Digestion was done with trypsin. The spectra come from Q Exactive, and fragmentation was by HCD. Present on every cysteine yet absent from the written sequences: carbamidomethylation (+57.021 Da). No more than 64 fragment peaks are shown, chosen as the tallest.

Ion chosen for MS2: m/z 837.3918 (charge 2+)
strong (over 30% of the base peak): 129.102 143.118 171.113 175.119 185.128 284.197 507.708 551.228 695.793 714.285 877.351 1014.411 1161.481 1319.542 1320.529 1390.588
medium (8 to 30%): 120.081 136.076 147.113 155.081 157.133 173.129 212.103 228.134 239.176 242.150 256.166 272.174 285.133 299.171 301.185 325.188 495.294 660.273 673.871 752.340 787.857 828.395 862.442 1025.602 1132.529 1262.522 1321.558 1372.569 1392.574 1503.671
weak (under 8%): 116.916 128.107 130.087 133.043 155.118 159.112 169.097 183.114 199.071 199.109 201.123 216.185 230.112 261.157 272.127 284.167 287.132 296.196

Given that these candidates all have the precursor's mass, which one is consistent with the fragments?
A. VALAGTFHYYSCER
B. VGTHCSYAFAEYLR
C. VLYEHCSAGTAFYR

Choice A, VALAGTFHYYSCER.

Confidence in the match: almost certain
Peaks accounted for:
- 877.351: y6
- 1014.411: y7
- 171.113: b2
- 1319.542: y10
- 175.119: y1
- 1390.588: y11
- 714.285: y5
- 284.197: b3
- 1161.481: y8
- 143.118: a2
- 695.793: y11²⁺
- 507.708: y7²⁺
- 551.228: y4
- 185.128: int. AL
- 660.273: y10²⁺
- 120.081: imm. F
- 136.076: imm. Y
- 157.133: int. AL-CO
- 1262.522: y9
- 787.857: y13²⁺
- 242.150: int. LAG
- 1372.569: y11-H2O
- 212.103: int. AGT-H2O
- 1503.671: y12
- 752.340: y12²⁺
- 495.294: b6-H2O
- 256.166: int. ALA
- 828.395: precursor-H2O²⁺
- 285.133: int. FH
- 230.112: int. AGT
- 287.132: y2-NH3
- 133.043: imm. C(cam)